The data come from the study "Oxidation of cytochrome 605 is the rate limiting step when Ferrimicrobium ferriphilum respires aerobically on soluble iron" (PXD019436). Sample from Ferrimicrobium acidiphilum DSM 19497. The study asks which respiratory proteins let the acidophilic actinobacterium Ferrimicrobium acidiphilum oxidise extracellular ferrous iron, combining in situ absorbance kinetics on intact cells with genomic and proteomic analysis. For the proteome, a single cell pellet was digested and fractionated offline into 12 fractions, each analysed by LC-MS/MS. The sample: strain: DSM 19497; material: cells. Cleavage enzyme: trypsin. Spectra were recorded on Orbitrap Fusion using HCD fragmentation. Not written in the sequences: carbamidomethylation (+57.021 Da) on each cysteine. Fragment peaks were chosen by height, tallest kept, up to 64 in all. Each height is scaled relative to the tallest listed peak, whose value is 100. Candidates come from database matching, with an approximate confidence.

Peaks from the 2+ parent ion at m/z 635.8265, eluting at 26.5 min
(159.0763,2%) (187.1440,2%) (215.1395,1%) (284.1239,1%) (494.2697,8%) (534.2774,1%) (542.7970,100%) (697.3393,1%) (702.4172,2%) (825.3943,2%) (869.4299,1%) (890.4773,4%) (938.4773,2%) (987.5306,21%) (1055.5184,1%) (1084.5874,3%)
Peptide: DAPPGMSVQQIK, probability 0.90
Modified residues: none
Explained intensity: 94%
Bonds covered: 4 of 11
Taxon: Ferrimicrobium acidiphilum
Precursor neutral mass: 1269.638 Da
Specificity: one end was not made by the enzyme
Order taken from the database: D1-A2, G5-M6, S7-K12
Annotated peaks: 159.0763 (a2), 284.1239 (b3), 494.2697 (y9^2), 534.2774 (y10-17^2), 542.7970 (y10^2), 702.4172 (y6), 890.4773 (y8), 987.5306 (y9), 1084.5874 (y10)